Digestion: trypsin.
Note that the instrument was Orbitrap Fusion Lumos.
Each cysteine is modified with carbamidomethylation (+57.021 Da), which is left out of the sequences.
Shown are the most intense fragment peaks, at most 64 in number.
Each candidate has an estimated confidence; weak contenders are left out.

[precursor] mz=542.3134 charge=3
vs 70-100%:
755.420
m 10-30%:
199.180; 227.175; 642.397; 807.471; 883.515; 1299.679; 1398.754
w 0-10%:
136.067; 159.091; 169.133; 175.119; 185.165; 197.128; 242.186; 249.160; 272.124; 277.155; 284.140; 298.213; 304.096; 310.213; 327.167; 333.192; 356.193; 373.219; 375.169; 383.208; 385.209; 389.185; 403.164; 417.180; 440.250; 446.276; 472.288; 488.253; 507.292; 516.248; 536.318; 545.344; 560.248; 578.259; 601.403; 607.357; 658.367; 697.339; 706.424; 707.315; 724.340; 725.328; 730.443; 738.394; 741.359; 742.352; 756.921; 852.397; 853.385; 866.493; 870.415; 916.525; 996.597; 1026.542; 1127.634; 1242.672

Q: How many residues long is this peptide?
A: It contains 14 residues.

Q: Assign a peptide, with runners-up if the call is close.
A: ILVGDMLKPWVPTR
Reliability: 0.99

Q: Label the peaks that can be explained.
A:
* 175.12 = y1
* 373.22 = y3
* 472.29 = y4
* 658.37 = y5
* 755.42 = y6
* 883.52 = y7
* 996.60 = y8
* 1127.63 = y9
* 1242.67 = y10
* 1299.68 = y11
* 1398.75 = y12
* 227.18 = b2
* 356.19 = y3-NH3
* 738.39 = y6-NH3
* 866.49 = y7-NH3
* 199.18 = a2
* 169.13 = internal-VP-CO
* 197.13 = internal-VP
* 242.19 = internal-LK
* 272.12 = internal-VGD
* 284.14 = internal-PW
* 304.10 = internal-GDM
* 383.21 = internal-PWV
* 385.21 = internal-LVGD
* 403.16 = internal-VGDM
* 417.18 = internal-GDML
* 488.25 = internal-DMLK
* 159.09 = Imm-W